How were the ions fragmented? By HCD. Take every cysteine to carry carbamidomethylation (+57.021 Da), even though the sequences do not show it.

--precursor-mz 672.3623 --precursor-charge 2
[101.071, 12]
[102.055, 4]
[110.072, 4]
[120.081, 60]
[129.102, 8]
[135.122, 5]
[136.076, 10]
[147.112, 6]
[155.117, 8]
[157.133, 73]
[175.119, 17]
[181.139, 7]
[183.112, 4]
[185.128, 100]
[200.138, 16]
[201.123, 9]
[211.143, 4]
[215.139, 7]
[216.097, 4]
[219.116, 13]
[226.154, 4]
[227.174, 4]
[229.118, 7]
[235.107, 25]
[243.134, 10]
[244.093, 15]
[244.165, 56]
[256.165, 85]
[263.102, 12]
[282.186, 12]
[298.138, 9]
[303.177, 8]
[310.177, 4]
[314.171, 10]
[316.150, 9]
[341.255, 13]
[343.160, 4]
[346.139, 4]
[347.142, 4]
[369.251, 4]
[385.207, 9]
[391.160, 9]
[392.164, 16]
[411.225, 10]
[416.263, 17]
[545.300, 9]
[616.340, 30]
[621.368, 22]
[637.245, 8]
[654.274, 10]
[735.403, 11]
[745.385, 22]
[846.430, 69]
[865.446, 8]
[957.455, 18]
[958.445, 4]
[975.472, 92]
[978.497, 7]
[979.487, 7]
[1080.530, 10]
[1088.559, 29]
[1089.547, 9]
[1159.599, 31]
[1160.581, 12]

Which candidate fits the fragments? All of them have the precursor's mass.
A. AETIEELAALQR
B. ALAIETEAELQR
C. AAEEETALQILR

B, namely ALAIETEAELQR. Matching the b and y ions to the spectrum gives 3 for A, 13 for B and 1 for C.

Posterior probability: 99%
Peaks accounted for:
| m/z | ion |
|---|---|
| 101.071 | Q immonium |
| 102.055 | E immonium |
| 157.133 | a2 |
| 175.119 | y1 |
| 185.128 | b2 |
| 215.139 | internal-IE-CO |
| 243.134 | internal-IE |
| 256.165 | b3 |
| 303.177 | y2 |
| 314.171 | internal-AIE |
| 341.255 | a4 |
| 369.251 | b4 |
| 416.263 | y3 |
| 545.300 | y4 |
| 616.340 | y5 |
| 745.385 | y6 |
| 846.430 | y7 |
| 957.455 | y8-H2O |
| 958.445 | y8-NH3 |
| 975.472 | y8 |
| 1088.559 | y9 |
| 1159.599 | y10 |